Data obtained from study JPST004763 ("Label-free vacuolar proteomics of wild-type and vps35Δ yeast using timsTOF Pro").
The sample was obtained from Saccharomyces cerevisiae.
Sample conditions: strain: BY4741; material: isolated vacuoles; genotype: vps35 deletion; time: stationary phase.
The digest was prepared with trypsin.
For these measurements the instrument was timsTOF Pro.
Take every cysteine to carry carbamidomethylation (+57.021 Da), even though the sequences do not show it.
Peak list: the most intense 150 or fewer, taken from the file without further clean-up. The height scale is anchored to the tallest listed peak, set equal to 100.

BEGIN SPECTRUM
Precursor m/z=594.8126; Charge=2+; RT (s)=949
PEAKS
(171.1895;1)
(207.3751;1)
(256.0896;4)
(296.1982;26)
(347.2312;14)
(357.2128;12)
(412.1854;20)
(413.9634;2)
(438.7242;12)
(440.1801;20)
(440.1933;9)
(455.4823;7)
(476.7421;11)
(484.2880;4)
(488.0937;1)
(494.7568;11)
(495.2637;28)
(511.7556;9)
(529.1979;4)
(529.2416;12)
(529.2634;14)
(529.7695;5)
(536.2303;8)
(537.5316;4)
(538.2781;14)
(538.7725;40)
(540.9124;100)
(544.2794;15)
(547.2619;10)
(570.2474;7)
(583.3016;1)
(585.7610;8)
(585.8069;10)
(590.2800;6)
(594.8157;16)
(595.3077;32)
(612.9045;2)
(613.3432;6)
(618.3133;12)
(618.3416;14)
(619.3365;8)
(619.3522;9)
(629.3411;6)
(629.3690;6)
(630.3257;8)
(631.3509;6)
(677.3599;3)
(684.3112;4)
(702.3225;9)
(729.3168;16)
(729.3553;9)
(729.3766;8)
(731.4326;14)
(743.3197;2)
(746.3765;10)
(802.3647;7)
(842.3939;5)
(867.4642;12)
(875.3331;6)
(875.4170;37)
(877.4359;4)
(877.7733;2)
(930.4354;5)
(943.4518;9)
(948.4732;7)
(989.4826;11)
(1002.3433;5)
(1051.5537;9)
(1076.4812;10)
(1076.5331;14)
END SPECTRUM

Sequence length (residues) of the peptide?
Residue count: 10.

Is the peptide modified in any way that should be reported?
None.

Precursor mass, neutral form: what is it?
Applying (m/z − 1.00728) × 2 yields 1187.611 Da.

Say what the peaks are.
347.2312 y3 +TVK | 484.2880 y4 +H | 631.3509 y5 +F | 746.3765 y6 +D | 875.4170 y7 +E | 494.7568 y8²⁺ +L | 538.2781 y9²⁺ +S | 842.3939 b7 | 943.4518 b8 +T | 613.3432 y5-H2O | 729.3553 y6-NH3 | 529.2634 y9-H2O²⁺ | 296.1982 b3-H2O | 585.8069 parent-H2O²⁺ | 594.8157 parent²⁺ | 529.7695 y9-H2O²⁺+i

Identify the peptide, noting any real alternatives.
LSLEDFHTVK
ID confidence: 99%
Close rivals: none

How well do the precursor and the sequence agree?
We calculate m/z 594.8166, so the error is -6.7 ppm.